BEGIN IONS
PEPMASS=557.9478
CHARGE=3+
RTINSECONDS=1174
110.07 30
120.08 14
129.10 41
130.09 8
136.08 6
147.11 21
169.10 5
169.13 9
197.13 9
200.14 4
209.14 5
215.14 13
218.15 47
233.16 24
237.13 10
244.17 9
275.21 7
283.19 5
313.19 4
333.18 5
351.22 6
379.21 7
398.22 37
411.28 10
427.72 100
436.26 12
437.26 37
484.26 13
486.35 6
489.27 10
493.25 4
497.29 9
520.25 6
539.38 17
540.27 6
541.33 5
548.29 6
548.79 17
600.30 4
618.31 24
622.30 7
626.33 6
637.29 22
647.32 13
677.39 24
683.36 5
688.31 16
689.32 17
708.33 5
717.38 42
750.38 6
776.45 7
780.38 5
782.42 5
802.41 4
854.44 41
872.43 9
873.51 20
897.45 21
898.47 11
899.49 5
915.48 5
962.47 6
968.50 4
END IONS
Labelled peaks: 110.07 immonium H | 120.08 immonium F | 351.22 a4 | 379.21 b4 | 493.25 y4 | 520.25 y14 3+ | 622.30 y5 | 647.32 b12 2+ | 962.47 y8
Putative peptide: IGAHPSFPDKENFGR
Posterior probability: 0.90
Molecular formula: C75H110N22O22
Monoisotopic mass: 1670.8165 Da
Precursor error: +3.0 ppm
Species: Cellulophaga lytica
Observed mass: 1670.822 Da

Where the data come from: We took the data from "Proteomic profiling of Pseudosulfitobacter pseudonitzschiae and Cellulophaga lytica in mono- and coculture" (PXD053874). The study's record names Cellulophaga lytica and Pseudosulfitobacter pseudonitzschiae. Conditions of this sample: material: cells from agar colonies; medium: RMAR agar (1.2% agar). Peptides were generated by digestion with trypsin. The spectra come from Orbitrap Exploris 480, and fragmentation was by HCD.